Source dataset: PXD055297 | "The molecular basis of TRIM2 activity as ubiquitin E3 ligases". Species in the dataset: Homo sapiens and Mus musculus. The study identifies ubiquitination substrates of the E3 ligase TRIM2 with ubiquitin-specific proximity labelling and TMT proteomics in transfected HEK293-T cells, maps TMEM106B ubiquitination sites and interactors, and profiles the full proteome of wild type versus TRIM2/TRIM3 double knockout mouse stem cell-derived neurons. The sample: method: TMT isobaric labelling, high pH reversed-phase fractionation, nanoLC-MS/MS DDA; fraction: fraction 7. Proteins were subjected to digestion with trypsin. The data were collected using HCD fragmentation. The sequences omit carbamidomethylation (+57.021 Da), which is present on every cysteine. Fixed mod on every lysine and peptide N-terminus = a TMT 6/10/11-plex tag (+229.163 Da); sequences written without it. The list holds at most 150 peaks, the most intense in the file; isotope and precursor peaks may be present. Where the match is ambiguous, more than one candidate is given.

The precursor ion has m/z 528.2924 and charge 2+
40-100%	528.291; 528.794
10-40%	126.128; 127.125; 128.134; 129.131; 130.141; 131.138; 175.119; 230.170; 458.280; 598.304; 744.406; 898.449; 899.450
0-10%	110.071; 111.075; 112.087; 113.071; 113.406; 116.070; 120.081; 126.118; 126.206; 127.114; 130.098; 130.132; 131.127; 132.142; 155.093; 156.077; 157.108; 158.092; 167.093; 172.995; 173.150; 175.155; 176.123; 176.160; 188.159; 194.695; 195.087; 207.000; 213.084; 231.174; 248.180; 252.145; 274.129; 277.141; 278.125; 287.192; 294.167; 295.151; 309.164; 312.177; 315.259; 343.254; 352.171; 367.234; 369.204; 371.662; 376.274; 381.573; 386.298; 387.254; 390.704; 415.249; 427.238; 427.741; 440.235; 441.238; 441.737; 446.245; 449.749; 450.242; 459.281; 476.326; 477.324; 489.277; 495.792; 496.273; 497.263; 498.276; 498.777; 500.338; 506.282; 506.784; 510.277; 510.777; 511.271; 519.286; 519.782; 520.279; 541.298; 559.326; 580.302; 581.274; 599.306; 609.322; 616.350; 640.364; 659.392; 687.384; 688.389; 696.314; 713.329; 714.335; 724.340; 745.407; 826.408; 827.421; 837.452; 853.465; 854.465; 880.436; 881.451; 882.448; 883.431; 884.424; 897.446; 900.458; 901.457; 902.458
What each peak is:
- prec++, 528.29
- prec++ 13C, 528.79
- y1, 175.12
- intact tag, 230.17
- y6, 598.30
- tag reporter, 130.14
- b6, 744.41
- tag reporter, 131.14
- tag reporter, 127.13
- b2, 458.28
- tag reporter, 126.13
- tag reporter, 129.13
- tag reporter, 128.13
- prec-NH3++, 519.78
- imm. H, 110.07
- prec-H2O++, 519.29
- b5, 687.38
- y7, 713.33
- y6 13C, 599.31
- b6 13C, 745.41
- y1-NH3, 158.09
- b4, 616.35
- y2-NH3, 295.15
- b1, 343.25
- prec-NH3++ 13C, 520.28
- a1, 315.26
- y3-NH3, 352.17
- a5, 659.39
- b7++, 441.24
- b2 13C, 459.28
- y5, 497.26
- b5 13C, 688.39
- int(GH-CO), 167.09
- y2, 312.18
- y1 13C, 176.12
- b3, 559.33
- y6-NH3, 581.27
- y4, 440.24
- int(GH), 195.09
- y3, 369.20
- y7-NH3, 696.31
- y1-H2O, 157.11
- intact tag 13C, 231.17
- b7++ 13C, 441.74
- y7 13C, 714.34
- tag reporter, 130.13
- y6-H2O, 580.30
- tag reporter, 126.12
- imm. R-NH3, 112.09
- y2-H2O, 294.17
- tag reporter 13C, 132.14
- imm. H 13C, 111.08
Peptide call: LDTGAGHR, almost certain, 99%
Modifications: only the fixed ones | Theoretical neutral mass: 1054.5722 Da | Precursor mass error: -1.9 ppm | Backbone bonds with an ion: 7 of 7 | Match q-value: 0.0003 | Observed mass: 1054.570 Da | Order taken from the database: none